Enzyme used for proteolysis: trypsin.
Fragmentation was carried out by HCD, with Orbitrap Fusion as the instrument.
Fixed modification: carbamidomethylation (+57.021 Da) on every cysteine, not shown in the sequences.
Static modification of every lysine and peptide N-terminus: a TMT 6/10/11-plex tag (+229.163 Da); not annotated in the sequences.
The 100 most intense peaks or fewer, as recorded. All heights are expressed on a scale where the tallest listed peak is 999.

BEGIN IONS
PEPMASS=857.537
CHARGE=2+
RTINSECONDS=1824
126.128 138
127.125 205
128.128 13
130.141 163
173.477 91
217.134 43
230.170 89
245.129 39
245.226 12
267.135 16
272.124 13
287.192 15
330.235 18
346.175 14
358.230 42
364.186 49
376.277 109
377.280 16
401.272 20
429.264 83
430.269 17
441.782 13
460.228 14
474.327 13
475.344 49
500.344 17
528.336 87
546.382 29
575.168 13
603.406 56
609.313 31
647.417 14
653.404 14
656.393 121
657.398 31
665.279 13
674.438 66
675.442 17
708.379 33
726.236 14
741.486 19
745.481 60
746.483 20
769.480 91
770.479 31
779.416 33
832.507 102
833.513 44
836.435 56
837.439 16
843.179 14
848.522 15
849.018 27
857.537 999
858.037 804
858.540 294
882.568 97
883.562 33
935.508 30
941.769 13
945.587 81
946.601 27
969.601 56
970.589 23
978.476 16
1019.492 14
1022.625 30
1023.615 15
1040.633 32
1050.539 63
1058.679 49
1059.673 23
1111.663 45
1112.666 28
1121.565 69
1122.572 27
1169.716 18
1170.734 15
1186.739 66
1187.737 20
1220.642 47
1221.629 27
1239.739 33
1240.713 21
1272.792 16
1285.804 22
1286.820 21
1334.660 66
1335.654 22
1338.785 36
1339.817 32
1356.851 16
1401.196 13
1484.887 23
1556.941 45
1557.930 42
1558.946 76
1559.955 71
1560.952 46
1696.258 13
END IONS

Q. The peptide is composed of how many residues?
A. 14 amino acid residues.

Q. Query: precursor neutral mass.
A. 1713.059 Da, i.e. (m/z − 1.00728) × 2.

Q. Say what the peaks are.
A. 376.28 (y1), 475.34 (y2), 546.38 (y3), 603.41 (y4), 674.44 (y5), 745.48 (y6), 832.51 (y7), 945.59 (y8), 1058.68 (y9), 1186.74 (y10), 1285.80 (y11), 1356.85 (y12), 287.19 (b1), 358.23 (b2), 429.26 (b3), 528.34 (b4), 656.39 (b5), 769.48 (b6), 882.57 (b7), 969.60 (b8), 1040.63 (b9), 1111.66 (b10), 1239.74 (b12), 1338.79 (b13), 1169.72 (y10-NH3), 1339.82 (y12-NH3), 1022.63 (b9-H2O), 1023.62 (b9-NH3), 330.24 (a2), 401.27 (a3), 500.34 (a4), 741.49 (a6), 848.52 (p-H2O^2+), 849.02 (p-NH3^2+), 857.54 (p^2+), 230.17 (intact tag), 126.13 (reporter), 127.13 (reporter), 128.13 (reporter), 130.14 (reporter), 377.28 (y1 13C), 430.27 (b3 13C), 657.40 (b5 13C), 675.44 (y5 13C), 746.48 (y6 13C), 770.48 (b6 13C), 833.51 (y7 13C), 858.04 (p^2+ 13C), 858.54 (p^2+ 13C2), 1059.67 (y9 13C), 1112.67 (b10 13C), 1187.74 (y10 13C)

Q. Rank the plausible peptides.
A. GAAVQLLSAAGAVK
Confidence in the match: 0.99
Also possible: none in contention

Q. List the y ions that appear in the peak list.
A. y1, y2, y3, y4, y5, y6, y7, y8, y9, y10, y11 and y12.

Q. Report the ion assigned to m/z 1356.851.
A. Assignment for m/z 1356.851: y12, i.e. the last 12 residues (AVQLLSAAGAVK), charge 1+.

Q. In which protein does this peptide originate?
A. Uncharacterized protein (CHLRE_09g392867v5, A0A2K3DCH9), residues 13 to 26; number of other genes with the same peptide: 1.

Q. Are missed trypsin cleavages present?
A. Zero missed sites.